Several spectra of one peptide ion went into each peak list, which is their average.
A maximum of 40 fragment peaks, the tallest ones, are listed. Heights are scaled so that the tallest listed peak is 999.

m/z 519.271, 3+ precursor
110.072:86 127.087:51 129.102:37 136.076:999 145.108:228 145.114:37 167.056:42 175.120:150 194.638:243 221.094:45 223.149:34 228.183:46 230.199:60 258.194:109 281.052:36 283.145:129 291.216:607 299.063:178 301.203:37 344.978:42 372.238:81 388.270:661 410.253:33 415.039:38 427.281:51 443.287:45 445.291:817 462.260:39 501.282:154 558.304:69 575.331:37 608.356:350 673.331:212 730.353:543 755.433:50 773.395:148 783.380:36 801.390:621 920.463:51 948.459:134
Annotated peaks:
291.216  y1
388.270  y2
194.638  y2(2+)
445.291  y3
223.149  y3(2+)
608.356  y4
258.194  b1
372.238  b2
501.282  b3
558.304  b4
673.331  b5
730.353  b6
801.390  b7
948.459  b8
427.281  y3-H2O
783.380  b7-H2O
230.199  a1
773.395  a7
920.463  a8
221.094  int YG
136.076  Y immonium
145.108  cleaved tag
Matches:
* (itraq4)-INEGDGAFYGPK(itraq4) | 99%
PTMs: an iTRAQ 4-plex tag on the N-terminus and an iTRAQ 4-plex tag on K12 | Calculated mass: 1554.7922 Da | Share of listed intensity explained: 85% | Bond coverage: 11 of 11 | Order not fixed by the main ion series: none

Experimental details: Sample organism: Plasmodium falciparum. Tandem mass spectra were obtained by HCD.